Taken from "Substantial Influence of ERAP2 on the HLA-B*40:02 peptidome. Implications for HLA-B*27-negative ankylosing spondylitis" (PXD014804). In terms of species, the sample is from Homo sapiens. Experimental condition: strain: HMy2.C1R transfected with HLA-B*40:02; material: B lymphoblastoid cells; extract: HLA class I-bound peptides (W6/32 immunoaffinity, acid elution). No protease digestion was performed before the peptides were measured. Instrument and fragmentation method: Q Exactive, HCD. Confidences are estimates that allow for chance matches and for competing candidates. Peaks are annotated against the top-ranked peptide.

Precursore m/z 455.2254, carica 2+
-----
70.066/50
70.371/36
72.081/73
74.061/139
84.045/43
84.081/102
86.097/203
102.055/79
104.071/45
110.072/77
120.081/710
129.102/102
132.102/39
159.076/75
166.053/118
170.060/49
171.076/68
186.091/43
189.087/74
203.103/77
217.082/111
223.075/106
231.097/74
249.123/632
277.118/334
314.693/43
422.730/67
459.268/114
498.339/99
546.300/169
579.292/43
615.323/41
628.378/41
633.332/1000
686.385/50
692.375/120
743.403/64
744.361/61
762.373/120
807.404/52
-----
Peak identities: 132.10: y(1) +L; 459.27: y(5); 546.30: y(6) +S; 633.33: y(7) +S; 762.37: y(8) +E; 277.12: b(2) +FE; 615.32: y(7)-H2O; 744.36: y(8)-H2O; 249.12: a(2); 189.09: int. ES-CO; 217.08: int. ES; 84.05: imm E-H2O; 86.10: imm L/I; 102.06: imm E; 120.08: imm F
Likeliest peptide: FESSGGRGL
ID confidence: near certain, 99%
Modified residues: none
Backbone bonds with an ion: 5 of 8
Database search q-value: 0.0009
Taxon: Homo sapiens
Residues the ladder does not order: G5-G8